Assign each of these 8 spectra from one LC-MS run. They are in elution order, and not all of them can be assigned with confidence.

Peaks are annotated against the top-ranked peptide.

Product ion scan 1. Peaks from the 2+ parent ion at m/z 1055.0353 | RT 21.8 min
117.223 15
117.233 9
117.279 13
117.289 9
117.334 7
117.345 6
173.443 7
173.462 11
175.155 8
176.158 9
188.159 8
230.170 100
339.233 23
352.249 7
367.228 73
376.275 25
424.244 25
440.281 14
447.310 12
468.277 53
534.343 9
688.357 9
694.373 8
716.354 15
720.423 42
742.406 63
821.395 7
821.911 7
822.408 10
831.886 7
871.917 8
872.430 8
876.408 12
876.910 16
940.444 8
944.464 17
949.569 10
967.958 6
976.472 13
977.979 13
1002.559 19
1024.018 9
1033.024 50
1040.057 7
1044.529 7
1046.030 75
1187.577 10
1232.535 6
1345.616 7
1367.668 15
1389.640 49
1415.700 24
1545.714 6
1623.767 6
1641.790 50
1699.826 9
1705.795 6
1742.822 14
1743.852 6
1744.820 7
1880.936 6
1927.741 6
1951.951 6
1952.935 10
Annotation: 230.170 is tag ion, 339.233 is a1, 367.228 is b1, 376.275 is y1, 440.281 is a2, 447.310 is y2, 468.277 is b2, 534.343 is y3, 694.373 is b4, 720.423 is y4, 821.395 is y13²⁺, 831.886 is b13²⁺, 871.917 is y14²⁺, 944.464 is y6, 1046.030 is parent-H2O²⁺, 1389.640 is b11, 1415.700 is y11, 1623.767 is y13-H2O, 1641.790 is y13, 1742.822 is y14
Shortlist:
#1 [TMT6plex]-HTPEGATLESDWSAK[TMT6plex] and a sodium ion in place of a proton (+21.982 Da), position not fixed by the fragments - 0.90
Measured neutral mass: 2108.056 Da

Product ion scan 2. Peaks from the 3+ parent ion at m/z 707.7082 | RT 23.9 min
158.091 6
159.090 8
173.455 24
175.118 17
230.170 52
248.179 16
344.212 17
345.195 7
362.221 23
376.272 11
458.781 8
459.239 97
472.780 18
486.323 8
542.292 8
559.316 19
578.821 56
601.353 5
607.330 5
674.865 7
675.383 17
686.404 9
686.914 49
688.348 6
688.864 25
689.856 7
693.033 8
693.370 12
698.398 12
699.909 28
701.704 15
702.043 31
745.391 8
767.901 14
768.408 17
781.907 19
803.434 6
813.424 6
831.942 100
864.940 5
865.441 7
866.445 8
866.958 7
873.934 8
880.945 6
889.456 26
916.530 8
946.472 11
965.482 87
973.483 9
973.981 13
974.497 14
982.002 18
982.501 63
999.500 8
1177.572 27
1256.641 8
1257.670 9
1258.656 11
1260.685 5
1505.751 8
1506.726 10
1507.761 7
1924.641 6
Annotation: 158.091 is y1-NH3, 159.090 is Imm-W, 175.118 is y1, 230.170 is tag ion, 344.212 is b1, 459.239 is b2, 472.780 is b5²⁺, 486.323 is internal-GAK[TMT6plex], 542.292 is y5-NH3, 559.316 is y5, 578.821 is b7²⁺, 601.353 is internal-N[Deamidated]GAK[TMT6plex], 607.330 is b8²⁺, 688.864 is b9²⁺, 701.704 is parent-H2O³⁺, 702.043 is parent-H2O³⁺ 13C, 745.391 is y6, 767.901 is y11²⁺, 768.408 is y11²⁺ 13C, 781.907 is b10²⁺, 803.434 is y12²⁺, 831.942 is y13²⁺, 864.940 is b12-H2O²⁺, 865.441 is b12-NH3²⁺, 873.934 is b12²⁺, 880.945 is y14-NH3²⁺, 889.456 is y14²⁺, 965.482 is y8, 1177.572 is y10
Shortlist:
#1 [TMT6plex]-NN[Deamidated]GAK[TMT6plex]PDGYWPSISR - 0.99
Mods: a TMT 6/10/11-plex tag on the N-terminus, deamidation on N2 and a TMT 6/10/11-plex tag on K5; Explained intensity: 60%; Measured neutral mass: 2120.103 Da; Order not fixed by the main ion series: P6-D7, P11-S12, I13-S14

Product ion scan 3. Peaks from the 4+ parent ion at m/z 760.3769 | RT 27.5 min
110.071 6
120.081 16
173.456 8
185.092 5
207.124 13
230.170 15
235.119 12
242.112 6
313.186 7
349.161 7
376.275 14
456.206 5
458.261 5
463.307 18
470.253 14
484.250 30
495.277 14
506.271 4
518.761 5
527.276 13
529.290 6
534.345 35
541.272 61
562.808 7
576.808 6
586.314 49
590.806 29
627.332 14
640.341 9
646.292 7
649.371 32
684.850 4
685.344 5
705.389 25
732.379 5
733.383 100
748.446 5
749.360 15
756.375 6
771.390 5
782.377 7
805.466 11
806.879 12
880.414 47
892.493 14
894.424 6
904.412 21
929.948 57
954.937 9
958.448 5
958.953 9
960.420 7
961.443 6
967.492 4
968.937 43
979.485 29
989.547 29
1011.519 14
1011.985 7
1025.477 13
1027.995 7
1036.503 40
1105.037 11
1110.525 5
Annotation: 110.071 is Imm-H, 120.081 is Imm-F, 185.092 is internal-PS, 207.124 is internal-PH-CO, 230.170 is tag ion, 235.119 is internal-PH, 242.112 is internal-PSG, 313.186 is internal-NVV, 349.161 is internal-PHN, 376.275 is y1, 456.206 is internal-PSGVD, 463.307 is y2, 484.250 is b7²⁺, 495.277 is y8²⁺, 529.290 is b3, 534.345 is y3, 541.272 is b8²⁺, 586.314 is b4, 590.806 is b9²⁺, 640.341 is b10²⁺, 649.371 is y4, 705.389 is a5, 733.383 is b5, 748.446 is y5, 749.360 is y12²⁺, 771.390 is b12²⁺, 805.466 is y6, 806.879 is y13²⁺, 880.414 is y14²⁺, 892.493 is y7, 904.412 is b14²⁺, 929.948 is y15²⁺, 960.420 is b15-NH3²⁺, 967.492 is b7, 968.937 is b15²⁺, 979.485 is y16²⁺, 989.547 is y8, 1025.477 is b16²⁺, 1027.995 is y17-NH3²⁺, 1036.503 is y17²⁺, 1105.037 is y18²⁺
Shortlist:
#1 [TMT6plex]-NNAGFPHNVVFDEDEIPSGVDASK[TMT6plex] + a sodium ion in place of a proton (+21.982 Da) (site open) - 0.90
Measured neutral mass: 3037.478 Da

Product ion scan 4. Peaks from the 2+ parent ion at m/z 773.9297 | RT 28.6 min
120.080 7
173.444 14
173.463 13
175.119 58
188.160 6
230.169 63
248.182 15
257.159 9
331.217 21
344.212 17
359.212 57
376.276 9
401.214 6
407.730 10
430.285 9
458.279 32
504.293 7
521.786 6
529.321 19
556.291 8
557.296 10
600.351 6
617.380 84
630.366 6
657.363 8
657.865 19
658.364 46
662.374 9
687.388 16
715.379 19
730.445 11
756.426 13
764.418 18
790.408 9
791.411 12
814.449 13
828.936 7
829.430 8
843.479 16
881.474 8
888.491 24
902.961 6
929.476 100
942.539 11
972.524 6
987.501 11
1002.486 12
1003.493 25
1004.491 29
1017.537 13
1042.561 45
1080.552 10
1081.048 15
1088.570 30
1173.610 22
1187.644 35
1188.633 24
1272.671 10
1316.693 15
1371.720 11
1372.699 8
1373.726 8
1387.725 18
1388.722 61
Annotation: 175.119 is y1, 230.169 is tag ion, 257.159 is y2-NH3, 331.217 is a1, 359.212 is b1, 407.730 is y7-NH3²⁺, 430.285 is a2, 458.279 is b2, 504.293 is y4, 529.321 is b3, 600.351 is y5-NH3, 617.380 is y5, 630.366 is a4, 658.364 is b4, 687.388 is a5, 715.379 is b5, 764.418 is parent-H2O²⁺, 814.449 is b6, 888.491 is y8, 929.476 is b7, 1017.537 is y9, 1042.561 is b8, 1088.570 is y10, 1173.610 is b9, 1187.644 is y11, 1272.671 is b10, 1371.720 is b11
Shortlist:
#1 [TMT6plex]-EVAEGVDLMVVR with an M+1 precursor - 0.99
Mods: a TMT 6/10/11-plex tag on the N-terminus; Explained intensity: 62%; Measured neutral mass: 1545.845 Da (M+1 peak); Order not fixed by the main ion series: none

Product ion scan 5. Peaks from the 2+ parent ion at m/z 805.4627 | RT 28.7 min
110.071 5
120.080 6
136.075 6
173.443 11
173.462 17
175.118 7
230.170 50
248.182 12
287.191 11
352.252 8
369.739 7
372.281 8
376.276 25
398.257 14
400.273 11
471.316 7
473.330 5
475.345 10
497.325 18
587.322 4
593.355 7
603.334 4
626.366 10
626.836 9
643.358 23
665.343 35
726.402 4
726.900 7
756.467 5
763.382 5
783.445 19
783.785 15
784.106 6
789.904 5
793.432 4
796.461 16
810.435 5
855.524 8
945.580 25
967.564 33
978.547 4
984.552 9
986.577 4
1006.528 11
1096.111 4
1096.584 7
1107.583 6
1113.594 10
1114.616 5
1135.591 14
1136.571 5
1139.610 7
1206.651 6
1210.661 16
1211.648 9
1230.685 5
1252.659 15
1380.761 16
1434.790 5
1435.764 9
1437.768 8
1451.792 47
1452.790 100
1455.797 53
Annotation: 230.170 is tag ion, 287.191 is b1, 372.281 is a2, 376.276 is y1, 400.273 is b2, 471.316 is b3, 475.345 is y2, 626.366 is y3, 643.358 is b5, 796.461 is parent-H2O²⁺, 855.524 is b7, 967.564 is y6, 984.552 is b8, 1107.583 is a9, 1135.591 is b9, 1139.610 is y8, 1210.661 is y9
Shortlist:
#1 [TMT6plex]-GIAGDLVEEVK[TMT6plex] + a sodium ion in place of a proton (+21.982 Da) (site open) - 0.90
Measured neutral mass: 1608.911 Da

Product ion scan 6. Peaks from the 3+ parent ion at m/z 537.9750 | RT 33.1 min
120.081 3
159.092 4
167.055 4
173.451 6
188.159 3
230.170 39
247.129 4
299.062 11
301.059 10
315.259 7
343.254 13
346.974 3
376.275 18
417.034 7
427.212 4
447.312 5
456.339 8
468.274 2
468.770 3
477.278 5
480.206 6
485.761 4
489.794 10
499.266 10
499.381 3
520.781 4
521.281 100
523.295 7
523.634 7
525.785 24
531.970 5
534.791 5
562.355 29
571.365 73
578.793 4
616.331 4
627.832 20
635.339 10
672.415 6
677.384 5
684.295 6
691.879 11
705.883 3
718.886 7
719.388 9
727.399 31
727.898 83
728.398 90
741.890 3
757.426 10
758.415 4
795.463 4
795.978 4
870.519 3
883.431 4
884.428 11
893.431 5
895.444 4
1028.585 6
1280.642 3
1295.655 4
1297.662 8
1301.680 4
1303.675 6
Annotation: 159.092 is Imm-W, 230.170 is tag ion, 315.259 is a1, 343.254 is b1, 376.275 is y1, 456.339 is b2, 480.206 is internal-TLQD[Cation:Na], 521.281 is y6²⁺, 531.970 is parent-H2O³⁺, 562.355 is y2, 571.365 is b3, 578.793 is y7²⁺, 635.339 is y8²⁺, 672.415 is b4
Shortlist:
#1 [TMT6plex]-LIDTLQDWK[TMT6plex] + a sodium ion in place of a proton (+21.982 Da) (site open) - 0.90
Measured neutral mass: 1610.903 Da

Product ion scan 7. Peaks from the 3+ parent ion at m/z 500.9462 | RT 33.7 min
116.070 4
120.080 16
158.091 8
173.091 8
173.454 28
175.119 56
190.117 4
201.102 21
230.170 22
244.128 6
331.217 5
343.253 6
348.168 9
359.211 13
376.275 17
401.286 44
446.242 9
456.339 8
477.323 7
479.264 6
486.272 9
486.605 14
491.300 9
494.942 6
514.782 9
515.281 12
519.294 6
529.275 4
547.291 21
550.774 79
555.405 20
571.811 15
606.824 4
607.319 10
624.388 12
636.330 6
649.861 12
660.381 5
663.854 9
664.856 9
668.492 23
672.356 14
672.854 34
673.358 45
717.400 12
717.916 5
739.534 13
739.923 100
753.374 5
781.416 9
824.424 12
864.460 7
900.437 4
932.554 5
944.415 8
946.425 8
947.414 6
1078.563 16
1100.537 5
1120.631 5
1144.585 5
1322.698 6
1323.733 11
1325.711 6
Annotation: 120.080 is Imm-F, 158.091 is y1-NH3, 175.119 is y1, 230.170 is tag ion, 331.217 is a1, 359.211 is b1, 401.286 is y3, 446.242 is b2, 494.942 is parent-H2O³⁺, 519.294 is a3, 529.275 is b3-H2O, 547.291 is b3, 571.811 is y10²⁺, 660.381 is b4, 717.400 is b5, 824.424 is y7-NH3, 864.460 is b6, 1100.537 is b8
Shortlist:
#1 [TMT6plex]-ESTLGFVDLLR plus a sodium ion in place of a proton (+21.982 Da), site not determined - 0.90
Protein: Ribulose bisphosphate carboxylase large chain (rbcL, O03042); Measured neutral mass: 1499.817 Da

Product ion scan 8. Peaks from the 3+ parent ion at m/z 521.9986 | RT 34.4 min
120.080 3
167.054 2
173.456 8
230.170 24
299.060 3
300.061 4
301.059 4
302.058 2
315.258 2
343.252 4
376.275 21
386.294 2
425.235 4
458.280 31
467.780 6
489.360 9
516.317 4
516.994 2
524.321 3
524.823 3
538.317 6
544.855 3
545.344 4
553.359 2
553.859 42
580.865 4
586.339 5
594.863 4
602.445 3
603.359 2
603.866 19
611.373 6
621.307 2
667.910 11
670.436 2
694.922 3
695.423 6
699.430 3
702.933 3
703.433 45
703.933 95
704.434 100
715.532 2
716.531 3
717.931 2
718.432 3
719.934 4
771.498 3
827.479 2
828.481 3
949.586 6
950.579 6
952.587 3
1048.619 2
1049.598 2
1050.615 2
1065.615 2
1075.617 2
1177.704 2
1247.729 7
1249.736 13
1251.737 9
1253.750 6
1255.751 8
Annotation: -
Shortlist: not identified
Measured neutral mass: 1562.974 Da

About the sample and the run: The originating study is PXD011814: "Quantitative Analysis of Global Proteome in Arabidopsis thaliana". Origin (species): Arabidopsis thaliana. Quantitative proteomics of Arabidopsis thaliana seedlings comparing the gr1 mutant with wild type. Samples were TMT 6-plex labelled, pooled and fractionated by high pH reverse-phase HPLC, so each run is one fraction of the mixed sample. Sample details: material: seedling. Enzyme used for proteolysis: trypsin. Note that the data were acquired on Q Exactive with HCD fragmentation.